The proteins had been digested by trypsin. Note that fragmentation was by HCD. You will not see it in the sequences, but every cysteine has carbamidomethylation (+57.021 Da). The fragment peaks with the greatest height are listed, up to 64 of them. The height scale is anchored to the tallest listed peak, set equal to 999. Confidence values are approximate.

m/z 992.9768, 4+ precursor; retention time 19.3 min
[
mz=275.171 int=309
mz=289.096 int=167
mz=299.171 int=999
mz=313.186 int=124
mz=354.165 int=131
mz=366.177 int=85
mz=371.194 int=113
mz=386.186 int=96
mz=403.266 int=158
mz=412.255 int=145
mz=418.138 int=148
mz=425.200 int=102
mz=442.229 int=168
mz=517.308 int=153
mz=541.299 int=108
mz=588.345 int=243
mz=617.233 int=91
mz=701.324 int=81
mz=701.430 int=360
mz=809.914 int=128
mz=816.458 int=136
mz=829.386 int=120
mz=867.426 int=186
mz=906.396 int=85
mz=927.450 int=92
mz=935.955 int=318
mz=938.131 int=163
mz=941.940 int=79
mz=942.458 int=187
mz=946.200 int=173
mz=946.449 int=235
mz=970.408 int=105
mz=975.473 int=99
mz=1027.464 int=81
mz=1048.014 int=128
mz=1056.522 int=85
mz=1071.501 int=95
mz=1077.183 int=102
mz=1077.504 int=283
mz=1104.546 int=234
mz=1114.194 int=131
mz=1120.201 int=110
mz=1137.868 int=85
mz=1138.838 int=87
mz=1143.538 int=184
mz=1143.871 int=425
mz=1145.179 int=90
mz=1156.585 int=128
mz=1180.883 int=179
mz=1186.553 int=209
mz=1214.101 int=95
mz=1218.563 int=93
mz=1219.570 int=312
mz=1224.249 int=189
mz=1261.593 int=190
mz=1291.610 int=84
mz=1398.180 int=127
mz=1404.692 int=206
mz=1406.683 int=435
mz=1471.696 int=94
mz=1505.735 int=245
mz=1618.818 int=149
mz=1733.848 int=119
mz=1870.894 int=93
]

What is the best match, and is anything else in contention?
VAQLEAQCQEPCKDTVQIHDITGKDCQDIANKGAK
Estimated confidence: 0.99

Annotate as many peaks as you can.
{"299.171": "b3", "1406.683": "y25 2+", "1143.871": "y30 3+ M+1", "701.430": "y7", "935.955": "y17 2+", "1219.570": "y11", "275.171": "y3", "1505.735": "y14", "588.345": "y6", "1104.546": "y10", "1186.553": "y31 3+", "1404.692": "y13", "1224.249": "y32 3+", "867.426": "y16 2+", "1143.538": "y30 3+", "442.229": "int(AQLE)", "289.096": "int(QC)", "938.131": "y25 3+", "403.266": "y4", "517.308": "y5", "1618.818": "y15", "418.138": "int(CQE)", "412.255": "b4", "816.458": "y8", "1156.585": "y21 2+", "809.914": "y15 2+", "1048.014": "y19-NH3 2+", "1398.180": "y25-NH3 2+", "313.186": "int(AQL)", "1733.848": "y16", "371.194": "int(QLE)", "541.299": "b5", "386.186": "int(PCK)", "1214.101": "y22 2+", "1870.894": "y17", "927.450": "y17-NH3 2+", "1056.522": "y19 2+", "366.177": "int(IHD)", "701.324": "int(PCKDTV)"}

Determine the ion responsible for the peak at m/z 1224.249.
The ion y32 3+ accounts for m/z 1224.249: the last 32 residues (LEAQCQEPCKDTVQIHDITGKDCQDIANKGAK), charge 3+.

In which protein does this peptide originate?
Fibrinogen gamma chain (FGG, P02679), residues 154 to 188.

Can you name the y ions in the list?
y3, y4, y5, y6, y7, y8, y10, y11, y13, y14, y15, y16, y17, y19, y21, y22, y25, y30, y31 and y32.

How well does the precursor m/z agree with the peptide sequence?
The calculated m/z equals 992.9779; accordingly, the error equals -1.1 ppm.